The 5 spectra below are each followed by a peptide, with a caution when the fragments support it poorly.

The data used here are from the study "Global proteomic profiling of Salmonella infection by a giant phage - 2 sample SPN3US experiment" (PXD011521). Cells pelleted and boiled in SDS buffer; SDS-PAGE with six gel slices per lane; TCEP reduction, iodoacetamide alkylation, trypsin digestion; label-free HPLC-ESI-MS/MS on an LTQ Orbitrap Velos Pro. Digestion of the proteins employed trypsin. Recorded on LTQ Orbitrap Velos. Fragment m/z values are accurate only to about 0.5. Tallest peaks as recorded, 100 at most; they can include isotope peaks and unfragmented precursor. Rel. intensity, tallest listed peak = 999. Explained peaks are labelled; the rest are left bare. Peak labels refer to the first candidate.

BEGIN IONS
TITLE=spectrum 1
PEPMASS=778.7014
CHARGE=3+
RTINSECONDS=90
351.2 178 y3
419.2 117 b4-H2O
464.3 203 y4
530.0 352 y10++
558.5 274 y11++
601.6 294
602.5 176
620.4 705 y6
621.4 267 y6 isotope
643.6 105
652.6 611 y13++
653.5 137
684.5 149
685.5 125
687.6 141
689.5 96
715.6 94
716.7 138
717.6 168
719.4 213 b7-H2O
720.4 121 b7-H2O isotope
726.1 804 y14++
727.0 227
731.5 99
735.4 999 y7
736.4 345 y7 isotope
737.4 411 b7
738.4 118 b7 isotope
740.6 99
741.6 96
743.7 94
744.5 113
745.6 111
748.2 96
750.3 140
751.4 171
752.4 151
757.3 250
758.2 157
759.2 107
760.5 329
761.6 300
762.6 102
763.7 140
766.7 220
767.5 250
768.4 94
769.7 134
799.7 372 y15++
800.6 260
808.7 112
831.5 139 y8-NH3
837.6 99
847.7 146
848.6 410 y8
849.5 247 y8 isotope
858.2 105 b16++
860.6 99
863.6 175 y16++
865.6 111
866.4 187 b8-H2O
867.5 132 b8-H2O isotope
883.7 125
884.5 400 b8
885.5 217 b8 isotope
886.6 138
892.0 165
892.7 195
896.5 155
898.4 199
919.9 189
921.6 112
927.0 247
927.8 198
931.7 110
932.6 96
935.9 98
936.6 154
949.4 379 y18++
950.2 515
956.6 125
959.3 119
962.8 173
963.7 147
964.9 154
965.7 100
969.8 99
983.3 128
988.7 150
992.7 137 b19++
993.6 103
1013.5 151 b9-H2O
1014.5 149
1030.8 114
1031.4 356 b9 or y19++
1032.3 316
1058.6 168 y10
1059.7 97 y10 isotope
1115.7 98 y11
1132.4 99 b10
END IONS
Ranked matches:
1. GDTYN(+0.98)GQFFTSGPLIDGVLGM(+15.99)K, probable
Formula: C104H156N24O35S
Share of listed intensity explained: 48%
Neutral mass: 2333.082 Da
Order not shown by the fragments: G1-Y4, N5-G6, P13-L14, G17-V18, G20-K22

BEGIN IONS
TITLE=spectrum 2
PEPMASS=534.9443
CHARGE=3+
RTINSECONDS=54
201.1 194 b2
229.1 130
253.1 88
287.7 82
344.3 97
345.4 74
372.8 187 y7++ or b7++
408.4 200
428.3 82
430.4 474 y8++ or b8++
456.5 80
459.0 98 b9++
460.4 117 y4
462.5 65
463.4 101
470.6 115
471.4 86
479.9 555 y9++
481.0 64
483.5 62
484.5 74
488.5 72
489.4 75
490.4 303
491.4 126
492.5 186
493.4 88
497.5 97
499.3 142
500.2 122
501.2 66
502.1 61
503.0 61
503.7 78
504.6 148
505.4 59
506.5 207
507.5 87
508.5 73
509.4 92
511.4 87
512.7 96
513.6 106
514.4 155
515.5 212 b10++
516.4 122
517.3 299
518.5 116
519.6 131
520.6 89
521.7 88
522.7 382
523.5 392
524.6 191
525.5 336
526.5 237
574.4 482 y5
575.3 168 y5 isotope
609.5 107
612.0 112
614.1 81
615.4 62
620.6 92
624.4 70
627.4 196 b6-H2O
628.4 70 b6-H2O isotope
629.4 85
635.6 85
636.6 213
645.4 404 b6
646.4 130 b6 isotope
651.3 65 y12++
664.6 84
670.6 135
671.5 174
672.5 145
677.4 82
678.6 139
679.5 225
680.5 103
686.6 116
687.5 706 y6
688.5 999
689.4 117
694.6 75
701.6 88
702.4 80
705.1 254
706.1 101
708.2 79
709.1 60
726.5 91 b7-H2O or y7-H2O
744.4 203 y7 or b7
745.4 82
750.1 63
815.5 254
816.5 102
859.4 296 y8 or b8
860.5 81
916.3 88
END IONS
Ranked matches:
1. VTTETIVN(+0.98)GINDGLR, probable
Formula: C67H115N19O26
Share of listed intensity explained: 30%
Neutral mass: 1601.811 Da
Order not shown by the fragments: V1-T2, E4-I6, V7-G9, D12-R15

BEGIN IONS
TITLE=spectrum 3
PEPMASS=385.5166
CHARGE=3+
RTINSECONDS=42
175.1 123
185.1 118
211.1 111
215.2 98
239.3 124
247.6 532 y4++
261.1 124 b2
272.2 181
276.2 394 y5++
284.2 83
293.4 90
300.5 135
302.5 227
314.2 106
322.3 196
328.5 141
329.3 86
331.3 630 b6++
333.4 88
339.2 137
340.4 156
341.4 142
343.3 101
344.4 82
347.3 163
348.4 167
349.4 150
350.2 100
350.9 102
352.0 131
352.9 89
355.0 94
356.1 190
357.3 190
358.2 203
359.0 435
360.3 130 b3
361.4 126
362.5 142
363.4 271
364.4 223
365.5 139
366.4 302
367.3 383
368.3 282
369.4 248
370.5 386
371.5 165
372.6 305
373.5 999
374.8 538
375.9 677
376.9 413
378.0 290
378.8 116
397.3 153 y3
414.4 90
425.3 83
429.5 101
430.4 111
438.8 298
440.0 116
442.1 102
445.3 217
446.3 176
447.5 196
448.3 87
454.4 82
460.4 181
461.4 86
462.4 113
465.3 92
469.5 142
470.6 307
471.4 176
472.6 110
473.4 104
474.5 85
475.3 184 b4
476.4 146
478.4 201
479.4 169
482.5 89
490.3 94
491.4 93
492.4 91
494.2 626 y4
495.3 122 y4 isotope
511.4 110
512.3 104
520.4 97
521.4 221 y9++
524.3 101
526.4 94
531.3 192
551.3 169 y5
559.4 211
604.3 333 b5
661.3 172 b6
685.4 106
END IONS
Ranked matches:
1. IFVDEGPSM(+31.99)K, probable
Formula: C50H79N11O18S
Share of listed intensity explained: 20%
Neutral mass: 1153.528 Da
Order not shown by the fragments: S8-K10

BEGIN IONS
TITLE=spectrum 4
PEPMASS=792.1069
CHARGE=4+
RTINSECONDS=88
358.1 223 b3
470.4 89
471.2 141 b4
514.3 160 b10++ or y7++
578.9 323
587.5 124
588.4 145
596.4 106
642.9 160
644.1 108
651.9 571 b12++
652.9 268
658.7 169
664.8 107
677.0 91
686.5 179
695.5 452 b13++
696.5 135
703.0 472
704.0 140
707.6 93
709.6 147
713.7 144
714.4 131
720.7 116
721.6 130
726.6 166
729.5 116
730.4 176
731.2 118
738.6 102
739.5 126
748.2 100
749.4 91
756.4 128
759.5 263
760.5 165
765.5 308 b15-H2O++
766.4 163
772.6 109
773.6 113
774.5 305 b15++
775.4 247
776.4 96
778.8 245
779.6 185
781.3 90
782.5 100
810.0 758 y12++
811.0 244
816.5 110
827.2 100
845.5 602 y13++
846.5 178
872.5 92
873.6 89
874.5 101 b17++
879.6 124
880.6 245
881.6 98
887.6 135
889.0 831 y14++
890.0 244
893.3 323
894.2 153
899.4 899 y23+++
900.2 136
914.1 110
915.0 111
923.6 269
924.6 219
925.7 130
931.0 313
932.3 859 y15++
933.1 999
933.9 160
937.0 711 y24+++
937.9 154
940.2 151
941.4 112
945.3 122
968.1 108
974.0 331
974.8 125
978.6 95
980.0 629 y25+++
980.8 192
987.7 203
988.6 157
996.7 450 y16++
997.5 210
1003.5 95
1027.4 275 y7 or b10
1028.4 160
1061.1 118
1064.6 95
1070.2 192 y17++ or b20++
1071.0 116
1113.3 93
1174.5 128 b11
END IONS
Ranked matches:
1. DLELGGHM(+15.99)ASFQSSATVYEVC(+57.02)FNHFFR, possible
2. DLELGGHM(+15.99)ASFQSSATIYDVC(+57.02)FNHFFR, unlikely
3. DLELGGH(+15.99)MASFQSSATIYDVC(+57.02)FNHFFR, unlikely
Neutral mass: 3164.398 Da

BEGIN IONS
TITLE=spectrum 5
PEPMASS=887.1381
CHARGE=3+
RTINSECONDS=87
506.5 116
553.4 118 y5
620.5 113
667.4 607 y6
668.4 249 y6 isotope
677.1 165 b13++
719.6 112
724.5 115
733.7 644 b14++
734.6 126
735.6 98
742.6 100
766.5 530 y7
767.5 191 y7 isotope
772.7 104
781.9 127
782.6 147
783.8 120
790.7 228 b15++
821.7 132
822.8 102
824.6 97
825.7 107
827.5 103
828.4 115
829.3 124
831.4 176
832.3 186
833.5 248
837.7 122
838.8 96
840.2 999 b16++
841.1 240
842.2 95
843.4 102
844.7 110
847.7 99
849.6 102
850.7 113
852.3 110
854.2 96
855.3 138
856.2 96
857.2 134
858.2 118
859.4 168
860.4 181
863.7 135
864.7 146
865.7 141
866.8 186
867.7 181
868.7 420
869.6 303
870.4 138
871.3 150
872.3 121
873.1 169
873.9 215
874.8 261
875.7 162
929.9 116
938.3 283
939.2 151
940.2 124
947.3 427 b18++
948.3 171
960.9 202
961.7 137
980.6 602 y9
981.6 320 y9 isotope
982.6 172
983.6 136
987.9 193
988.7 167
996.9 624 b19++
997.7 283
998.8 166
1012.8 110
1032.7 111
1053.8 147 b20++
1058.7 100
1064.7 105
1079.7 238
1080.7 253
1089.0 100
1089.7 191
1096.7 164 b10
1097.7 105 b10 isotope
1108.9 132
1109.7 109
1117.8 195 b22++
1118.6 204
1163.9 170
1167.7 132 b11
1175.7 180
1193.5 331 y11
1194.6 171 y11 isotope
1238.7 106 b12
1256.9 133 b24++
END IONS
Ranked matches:
1. VAEALRDDLLAANLNVTLVNAGDYK with an M+1 precursor, probable
2. VAEALRDDLLAANLN(+0.98)VTLVNAGDYK, unlikely
The extra dalton could be deamidation or an isotope peak.
Formula: C116H192N32O39
Share of listed intensity explained: 38%
Neutral mass: 2658.392 Da (M+1 peak)
Order not shown by the fragments: V1-L10, T17-L18, A21-G22, D23-Y24